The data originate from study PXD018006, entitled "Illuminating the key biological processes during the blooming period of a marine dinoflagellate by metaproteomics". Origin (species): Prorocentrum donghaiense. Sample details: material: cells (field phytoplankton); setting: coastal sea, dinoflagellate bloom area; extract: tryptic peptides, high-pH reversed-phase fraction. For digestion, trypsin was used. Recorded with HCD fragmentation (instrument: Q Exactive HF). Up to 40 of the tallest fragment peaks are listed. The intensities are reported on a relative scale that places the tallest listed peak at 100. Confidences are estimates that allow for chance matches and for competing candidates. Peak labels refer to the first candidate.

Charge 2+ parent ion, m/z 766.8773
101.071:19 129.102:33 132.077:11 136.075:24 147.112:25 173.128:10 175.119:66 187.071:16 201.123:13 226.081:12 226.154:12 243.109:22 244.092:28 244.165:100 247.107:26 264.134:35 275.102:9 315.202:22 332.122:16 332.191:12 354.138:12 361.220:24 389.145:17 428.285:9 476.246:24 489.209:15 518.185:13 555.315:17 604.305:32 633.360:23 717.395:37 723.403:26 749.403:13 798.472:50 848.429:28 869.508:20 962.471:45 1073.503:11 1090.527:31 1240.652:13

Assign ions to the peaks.
101.071 -> Imm-Q; 173.128 -> a2; 175.119 -> y1; 201.123 -> b2; 361.220 -> y3; 476.246 -> y4; 604.305 -> y5; 717.395 -> y6; 848.429 -> y7; 962.471 -> y8; 1073.503 -> y9-NH3; 1090.527 -> y9

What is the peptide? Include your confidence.
LSNQQNMLQDSVR
Reliability: 99%
Close rivals: none found

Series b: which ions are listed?
b2.

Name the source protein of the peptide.
type I protein arginine methyltransferase (PCOR1329_LOCUS33849, A0ABN9SZ22, Prorocentrum cordatum), residues 188 to 200.

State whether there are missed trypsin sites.
None present.

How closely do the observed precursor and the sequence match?
Error -0.8 ppm vs. calculated m/z 766.8779.